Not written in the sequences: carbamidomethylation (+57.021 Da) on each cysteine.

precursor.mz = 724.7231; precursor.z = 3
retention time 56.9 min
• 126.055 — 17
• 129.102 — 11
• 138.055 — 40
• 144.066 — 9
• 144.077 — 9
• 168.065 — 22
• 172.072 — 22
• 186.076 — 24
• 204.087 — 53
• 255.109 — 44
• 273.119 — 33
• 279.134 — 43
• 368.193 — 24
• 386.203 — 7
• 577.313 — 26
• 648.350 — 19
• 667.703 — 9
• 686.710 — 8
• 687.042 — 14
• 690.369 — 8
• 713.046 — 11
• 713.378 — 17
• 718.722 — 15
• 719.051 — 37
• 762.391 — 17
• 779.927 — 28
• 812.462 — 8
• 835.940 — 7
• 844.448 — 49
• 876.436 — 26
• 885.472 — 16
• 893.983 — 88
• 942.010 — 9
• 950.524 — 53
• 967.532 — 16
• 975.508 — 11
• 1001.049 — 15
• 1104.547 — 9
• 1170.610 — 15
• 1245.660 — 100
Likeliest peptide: NGTIVEGRKIEVNNATARVM
Chance of being right: 0.99
Modifications: none
Monoisotopic mass: 2171.1481 Da
Precursor mass error: -0.3 ppm
Intensity explained: 60%
Specificity: one end was not made by the enzyme
Residues whose order the peaks leave open: G7-I10, T16-M20
Peak assignments: 893.983 [y16^2+]; 950.524 [y17^2+]; 844.448 [y15^2+]; 255.109 [b3-H2O]; 719.051 [p-NH3^3+]; 273.119 [b3]; 779.927 [y14^2+]; 577.313 [y5]; 876.436 [y8]; 368.193 [b4-H2O]; 172.072 [b2]; 648.350 [y6]; 762.391 [y7]; 885.472 [y16-NH3^2+]; 1001.049 [y18^2+]; 718.722 [p-H2O^3+]; 687.042 [y19^3+ M+1]; 975.508 [y9]; 667.703 [y18^3+]; 942.010 [y17-NH3^2+]; 1104.547 [y10]; 144.077 [a2]; 686.710 [y19^3+]; 835.940 [y15-NH3^2+]; 386.203 [b4]

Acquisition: Organism: Homo sapiens. The sample: material: prefrontal cortex, sarkosyl-insoluble filament extract; clinical group: FTLD-TDP type C; extract: sarkosyl-insoluble, chymotrypsin digest; fraction: 4. The peptides come from proteins digested with chymotrypsin. Spectra were recorded on Q Exactive Plus using HCD fragmentation.